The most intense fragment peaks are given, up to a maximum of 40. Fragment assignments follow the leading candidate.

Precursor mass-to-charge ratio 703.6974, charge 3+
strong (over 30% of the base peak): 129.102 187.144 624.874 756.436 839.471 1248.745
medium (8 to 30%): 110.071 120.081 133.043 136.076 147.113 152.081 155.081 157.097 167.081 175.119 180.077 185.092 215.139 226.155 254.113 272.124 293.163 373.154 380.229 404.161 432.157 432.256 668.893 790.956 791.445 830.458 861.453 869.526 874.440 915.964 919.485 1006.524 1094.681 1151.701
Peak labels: y1 +R at 175.12; y4 +GLS at 432.26; y7 +PQV at 756.44; y8 +L at 869.53; y10 +PK at 1094.68; y11 +G at 1151.70; y12 +P at 1248.75; y12++ at 624.87; y16++ at 790.96; y17++ +P at 839.47; y18++ +C(cam) at 919.49; y20++ +SS at 1006.52; b2 +PS at 185.09; b3 +S at 272.12; b4 +C(cam) at 432.16; y17-H2O++ at 830.46; b2-H2O at 167.08; b3-H2O at 254.11; b19-NH3++ at 915.96; a2 at 157.10; a4 at 404.16; int(PG) at 155.08; int(PK) at 226.16; int(PGPK) at 380.23; imm C(cam) at 133.04
Proposed peptide: PSSC(cam)PGTSSPGPKLPQVGLSR
How sure: 0.99
PTMs: carbamidomethylation on C4
Theoretical neutral mass: 2108.0684 Da
Error: +0.9 ppm
Measured neutral mass: 2108.070 Da
Residues the ladder does not order: G6-S9, P12-K13, P15-V17, G18-S20

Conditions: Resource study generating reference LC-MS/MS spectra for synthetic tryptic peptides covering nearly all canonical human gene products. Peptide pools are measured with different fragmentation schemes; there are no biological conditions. The sample: run type: standard. Frag. method: HCD. Source: synthetic peptides.